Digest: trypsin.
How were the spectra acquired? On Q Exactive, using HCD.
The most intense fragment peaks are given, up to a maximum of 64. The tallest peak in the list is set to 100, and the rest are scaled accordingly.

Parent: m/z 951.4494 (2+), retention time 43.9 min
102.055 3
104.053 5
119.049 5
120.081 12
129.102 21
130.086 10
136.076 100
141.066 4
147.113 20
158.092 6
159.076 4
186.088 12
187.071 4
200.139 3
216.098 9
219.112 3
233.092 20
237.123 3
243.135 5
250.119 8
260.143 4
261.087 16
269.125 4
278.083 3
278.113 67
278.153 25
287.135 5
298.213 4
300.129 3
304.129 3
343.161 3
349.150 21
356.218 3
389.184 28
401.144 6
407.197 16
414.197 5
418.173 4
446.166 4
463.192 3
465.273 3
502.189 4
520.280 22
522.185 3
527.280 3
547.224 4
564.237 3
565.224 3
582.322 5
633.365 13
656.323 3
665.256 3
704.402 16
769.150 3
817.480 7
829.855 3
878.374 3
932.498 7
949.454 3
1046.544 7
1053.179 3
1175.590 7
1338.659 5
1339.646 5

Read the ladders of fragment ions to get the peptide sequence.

Precursor m/z 951.4494 at 2+ works out to 1900.884 Da neutral mass.

For the y series, read from the C-terminus and start from water plus a proton (19.018):
y1 147.113: +128.095 = K
y2 278.153: +131.040 = M
y3 407.197: +129.044 = E
y4 520.280: +113.083 = L/I
y5 633.365: +113.085 = L/I
y6 704.402: +71.037 = A
y7 817.480: +113.078 = L/I
y8 932.498: +115.018 = D
y9 1046.544: +114.046 = N
y10 1175.590: +129.046 = E
y11 1338.659: +163.069 = Y
The gap from the last y ion to the whole peptide (MH+) is 563.23, which corresponds to an unassigned stretch

b ladder, read from the N-terminal end, beginning with a proton (1.007):
b2 278.113: +277.106 = a gap consistent with N + Y
b3 349.150: +71.037 = A
b4 463.192: +114.042 = N
b5 564.237: +101.045 = T

So far the sequence reads [gap 277.106]ANTYENDLALLEMK, with masses in place of the unread parts. L stands for leucine or isoleucine, which have the same mass.

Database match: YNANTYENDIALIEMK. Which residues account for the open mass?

Gap 277.106 -> YN (277.106)
The peptide's calculated mass is 1900.888 Da.

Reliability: 99%
Fragment assignments: 147.113: y1 +K | 278.153: y2 +M | 407.197: y3 +E | 520.280: y4 +I | 633.365: y5 +L | 704.402: y6 +A | 817.480: y7 +I | 932.498: y8 +D | 1046.544: y9 +N | 1175.590: y10 +E | 1338.659: y11 +Y | 278.113: b2 +YN | 349.150: b3 +A | 463.192: b4 +N | 564.237: b5 +T | 129.102: y1-H2O | 130.086: y1-NH3 | 260.143: y2-H2O | 389.184: y3-H2O | 261.087: b2-NH3 | 446.166: b4-NH3 | 547.224: b5-NH3 | 250.119: a2 | 158.092: internal-NA-CO | 186.088: internal-NA | 216.098: internal-NT | 243.135: internal-IE | 269.125: internal-ANT-H2O | 287.135: internal-ANT | 298.213: internal-IAL | 300.129: internal-NAN | 343.161: internal-NDI | 356.218: internal-LIE | 414.197: internal-NDIA | 522.185: internal-YEND | 102.055: imm. E | 104.053: imm. M | 136.076: imm. Y